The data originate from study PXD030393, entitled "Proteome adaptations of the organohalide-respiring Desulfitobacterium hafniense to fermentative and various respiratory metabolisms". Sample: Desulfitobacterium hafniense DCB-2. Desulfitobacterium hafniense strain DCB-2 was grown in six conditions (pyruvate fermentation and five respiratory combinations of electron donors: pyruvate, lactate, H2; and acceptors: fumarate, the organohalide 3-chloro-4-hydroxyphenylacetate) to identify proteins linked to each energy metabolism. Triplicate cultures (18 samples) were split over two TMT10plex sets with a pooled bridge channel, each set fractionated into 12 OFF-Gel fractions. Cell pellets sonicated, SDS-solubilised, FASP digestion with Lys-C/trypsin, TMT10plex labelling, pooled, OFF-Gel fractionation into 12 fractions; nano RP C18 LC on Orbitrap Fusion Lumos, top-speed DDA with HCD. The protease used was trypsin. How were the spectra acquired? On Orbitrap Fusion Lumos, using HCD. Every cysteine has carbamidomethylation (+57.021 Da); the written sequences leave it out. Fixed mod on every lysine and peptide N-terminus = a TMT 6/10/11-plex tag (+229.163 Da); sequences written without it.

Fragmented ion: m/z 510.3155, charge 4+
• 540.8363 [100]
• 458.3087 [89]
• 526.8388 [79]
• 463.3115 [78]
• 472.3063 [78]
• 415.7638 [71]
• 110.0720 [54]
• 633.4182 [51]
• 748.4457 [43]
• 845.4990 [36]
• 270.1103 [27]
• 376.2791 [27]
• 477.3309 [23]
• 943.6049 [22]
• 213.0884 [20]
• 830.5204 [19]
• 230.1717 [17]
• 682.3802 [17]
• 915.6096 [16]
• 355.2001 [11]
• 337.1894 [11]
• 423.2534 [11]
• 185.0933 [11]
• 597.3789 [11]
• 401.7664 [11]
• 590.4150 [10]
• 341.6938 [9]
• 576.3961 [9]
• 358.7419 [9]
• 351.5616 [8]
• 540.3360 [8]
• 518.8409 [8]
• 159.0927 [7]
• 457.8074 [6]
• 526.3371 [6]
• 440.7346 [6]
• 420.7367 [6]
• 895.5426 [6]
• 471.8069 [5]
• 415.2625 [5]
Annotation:
- 540.8363: b5^2
- 463.3115: y2
- 472.3063: b4^2
- 415.7638: b3^2
- 110.0720: H immonium
- 633.4182: y4
- 748.4457: y5
- 845.4990: y6
- 270.1103: int(PDG)
- 376.2791: y1
- 943.6049: b4
- 213.0884: int(PD)
- 830.5204: b3
- 230.1717: tag ion
- 915.6096: a4
- 423.2534: y6^2
- 185.0933: int(PD-CO)
- 597.3789: b6^2
- 576.3961: y3
- 358.7419: b2^2
Plausible peptides:
  KENIHIPDGLSK (99%)
Mods: only the fixed ones
Elemental formula: C83[13C]12H159N20[15N]3O25
Calculated mass: 2037.2191 Da
Error: +6.8 ppm
Matched intensity: 68%
Backbone bonds with an ion: 10 of 11
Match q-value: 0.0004
Source protein: Glucosamine-6-phosphate deaminase (Dhaf_1549, B8FP74)
Location: 102-113
Taxon: Desulfitobacterium hafniense
Precursor neutral mass: 2037.233 Da
Residues the ladder does not order: K1-E2